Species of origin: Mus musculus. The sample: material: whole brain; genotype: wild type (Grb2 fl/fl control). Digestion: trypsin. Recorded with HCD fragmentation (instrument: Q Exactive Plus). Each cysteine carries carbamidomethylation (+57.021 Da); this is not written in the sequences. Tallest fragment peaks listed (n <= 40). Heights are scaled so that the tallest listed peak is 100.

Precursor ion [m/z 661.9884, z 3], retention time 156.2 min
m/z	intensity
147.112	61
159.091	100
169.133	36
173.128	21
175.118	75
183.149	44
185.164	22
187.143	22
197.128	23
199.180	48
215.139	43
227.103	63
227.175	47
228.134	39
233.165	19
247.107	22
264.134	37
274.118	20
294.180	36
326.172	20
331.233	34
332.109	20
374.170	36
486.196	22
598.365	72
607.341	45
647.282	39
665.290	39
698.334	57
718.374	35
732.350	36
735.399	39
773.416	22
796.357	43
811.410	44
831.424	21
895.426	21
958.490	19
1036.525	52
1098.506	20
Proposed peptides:
1. QYPEFPWSDVQAEIFK, probability 90%
Mods: none
Elemental formula: C95H130N20O27
Calculated monoisotopic mass: 1982.9414 Da
Explained intensity: 37%
Source protein: Tubulin--tyrosine ligase-like protein 12 (Ttll12, Q3UDE2)
Residues: 533-548
Organism: Mus musculus
Marked peaks: 147.112 = y_1; 294.180 = y_2; 607.341 = y_5; 735.399 = y_6; 1036.525 = y_9; 665.290 = b_5; 718.374 = y_6-17; 274.118 = b_2-18; 647.282 = b_5-18; 264.134 = a_2; 374.170 = int. PEF; 486.196 = int. PWSD; 159.091 = Imm-W